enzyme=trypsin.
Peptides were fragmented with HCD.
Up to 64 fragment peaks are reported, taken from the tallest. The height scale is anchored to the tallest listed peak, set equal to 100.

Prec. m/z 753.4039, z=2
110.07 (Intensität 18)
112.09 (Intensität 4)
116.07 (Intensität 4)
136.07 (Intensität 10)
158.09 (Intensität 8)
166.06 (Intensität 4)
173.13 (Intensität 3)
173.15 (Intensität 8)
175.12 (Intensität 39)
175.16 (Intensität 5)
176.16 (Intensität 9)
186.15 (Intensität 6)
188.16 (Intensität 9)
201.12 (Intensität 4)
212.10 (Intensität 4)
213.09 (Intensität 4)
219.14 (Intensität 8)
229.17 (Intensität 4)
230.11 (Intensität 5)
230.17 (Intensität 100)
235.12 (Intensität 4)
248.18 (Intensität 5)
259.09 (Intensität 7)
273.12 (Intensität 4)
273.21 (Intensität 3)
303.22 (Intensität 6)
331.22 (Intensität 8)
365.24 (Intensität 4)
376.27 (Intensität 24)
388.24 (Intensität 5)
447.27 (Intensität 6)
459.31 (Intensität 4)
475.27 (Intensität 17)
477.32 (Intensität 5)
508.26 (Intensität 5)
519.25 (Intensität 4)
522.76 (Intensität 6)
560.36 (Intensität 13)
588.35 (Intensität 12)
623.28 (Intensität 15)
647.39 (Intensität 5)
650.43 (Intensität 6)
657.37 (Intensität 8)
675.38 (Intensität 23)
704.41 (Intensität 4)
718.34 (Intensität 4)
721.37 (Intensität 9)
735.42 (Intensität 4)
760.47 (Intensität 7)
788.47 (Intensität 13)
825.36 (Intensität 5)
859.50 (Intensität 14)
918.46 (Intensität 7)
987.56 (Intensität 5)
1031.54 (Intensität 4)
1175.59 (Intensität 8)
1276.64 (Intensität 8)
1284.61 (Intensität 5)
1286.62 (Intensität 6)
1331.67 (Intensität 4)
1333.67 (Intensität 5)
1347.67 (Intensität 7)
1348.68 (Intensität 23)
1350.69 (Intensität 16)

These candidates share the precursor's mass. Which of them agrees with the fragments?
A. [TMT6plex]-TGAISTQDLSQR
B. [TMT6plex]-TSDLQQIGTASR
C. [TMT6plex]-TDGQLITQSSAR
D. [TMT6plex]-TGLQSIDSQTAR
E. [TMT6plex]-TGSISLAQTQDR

Answer: E, [TMT6plex]-TGSISLAQTQDR. b and y ions matched in the spectrum: 4 for A, 3 for B, 3 for C, 6 for D and 14 for E.

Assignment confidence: 0.99
Interpreted peaks: y1 +R 175.12; y4 +TQD 519.25; y6 +AQ 718.34; y8 +SL 918.46; y9 +I 1031.54; y11 +GS 1175.59; b1 +[TMT6plex]-T 331.22; b2 +G 388.24; b3 +S 475.27; b4 +I 588.35; b5 +S 675.38; b6 +L 788.47; b7 +A 859.50; b8 +Q 987.56; y1-NH3 158.09; y2-NH3 273.12; b5-H2O 657.37; a1 303.22; a3 447.27; a4 560.36; a5 647.39; a6 760.47; immonium R-NH3 112.09; intact tag 230.17